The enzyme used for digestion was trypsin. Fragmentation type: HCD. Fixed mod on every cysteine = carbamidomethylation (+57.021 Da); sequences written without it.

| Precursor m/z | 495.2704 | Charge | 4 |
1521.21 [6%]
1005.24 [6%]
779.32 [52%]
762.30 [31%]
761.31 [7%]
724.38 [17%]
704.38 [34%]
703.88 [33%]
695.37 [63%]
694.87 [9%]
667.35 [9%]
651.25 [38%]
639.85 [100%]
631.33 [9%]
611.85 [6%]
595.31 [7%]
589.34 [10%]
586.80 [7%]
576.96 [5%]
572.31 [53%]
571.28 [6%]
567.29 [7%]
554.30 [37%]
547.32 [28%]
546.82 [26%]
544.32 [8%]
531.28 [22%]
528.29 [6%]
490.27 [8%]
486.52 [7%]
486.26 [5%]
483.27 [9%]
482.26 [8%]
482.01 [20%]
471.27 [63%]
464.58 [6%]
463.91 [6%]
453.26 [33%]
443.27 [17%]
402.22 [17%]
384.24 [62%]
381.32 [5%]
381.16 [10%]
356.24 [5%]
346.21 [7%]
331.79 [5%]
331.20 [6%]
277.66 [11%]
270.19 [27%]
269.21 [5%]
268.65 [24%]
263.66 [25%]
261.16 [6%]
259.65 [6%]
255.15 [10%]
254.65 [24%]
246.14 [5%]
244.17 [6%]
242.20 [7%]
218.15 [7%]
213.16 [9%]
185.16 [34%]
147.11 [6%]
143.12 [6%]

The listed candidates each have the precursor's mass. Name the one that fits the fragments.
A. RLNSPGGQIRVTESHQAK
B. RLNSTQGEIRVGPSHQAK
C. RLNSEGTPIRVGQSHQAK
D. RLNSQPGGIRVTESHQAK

B, sequence RLNSTQGEIRVGPSHQAK.

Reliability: very strong, 99%
Peak annotations: 147.11: y1, 218.15: y2, 346.21: y3, 483.27: y4, 667.35: y6, 724.38: y7, 546.82: y10²⁺, 639.85: y12²⁺, 703.88: y13²⁺, 270.19: b2, 384.24: b3, 471.27: b4, 572.31: b5, 631.33: y12-NH3²⁺, 694.87: y13-H2O²⁺, 695.37: y13-NH3²⁺, 453.26: b4-H2O, 554.30: b5-H2O, 277.66: b5-H2O²⁺, 242.20: a2, 356.24: a3, 443.27: a4, 544.32: a5, 547.32: y10²⁺ M+1, 704.38: y13²⁺ M+1